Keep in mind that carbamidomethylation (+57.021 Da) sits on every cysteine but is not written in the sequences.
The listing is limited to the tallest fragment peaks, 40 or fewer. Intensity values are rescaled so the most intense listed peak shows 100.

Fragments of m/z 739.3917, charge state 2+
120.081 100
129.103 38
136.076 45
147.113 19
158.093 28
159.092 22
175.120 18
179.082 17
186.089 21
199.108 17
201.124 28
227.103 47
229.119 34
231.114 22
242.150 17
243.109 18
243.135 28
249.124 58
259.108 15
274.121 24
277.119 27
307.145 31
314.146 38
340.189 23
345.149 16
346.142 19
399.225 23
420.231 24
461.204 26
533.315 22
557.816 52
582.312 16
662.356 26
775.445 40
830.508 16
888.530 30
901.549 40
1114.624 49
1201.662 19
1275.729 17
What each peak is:
* 120.081 = imm(F)
* 129.103 = y1-H2O
* 147.113 = y1
* 199.108 = PE-CO internal
* 227.103 = PE internal
* 243.135 = EL internal
* 249.124 = a2
* 259.108 = b2-H2O
* 277.119 = b2
* 307.145 = y2
* 340.189 = PEL internal
* 346.142 = b3-H2O
* 420.231 = y3
* 461.204 = b4
* 533.315 = y4
* 557.816 = y9++
* 582.312 = PELLE internal
* 662.356 = y5
* 775.445 = y6
* 888.530 = y7
* 1114.624 = y9
* 1201.662 = y10
Peptide call: EFSPELLEILCK
Probability correct: 0.99
Modifications: only the fixed ones
Elemental formula: C67H108N14O21S
Intensity explained: 62%
From protein: Cation-transporting P-type ATPase N-terminal domain-containing protein (NEMVEDRAFT_v1g166011, A7S3I0)
Organism: Nematostella vectensis
Observed mass: 1476.769 Da
Order taken from the database: E1-F2

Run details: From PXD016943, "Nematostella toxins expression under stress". The sample comes from Nematostella vectensis. Three female polyps per tube frozen in liquid nitrogen, lysed in 8 M urea/400 mM ammonium bicarbonate, centrifuged, BCA assay; 10 µg protein analysed by LC-MS/MS on Q Exactive Plus, label-free quantification, technical triplicates. The sample: material: whole polyps (3 females pooled); strain: North Carolina population; treatment: control (20 °C, normal conditions). Proteins were proteolysed with trypsin. Frag. method: HCD.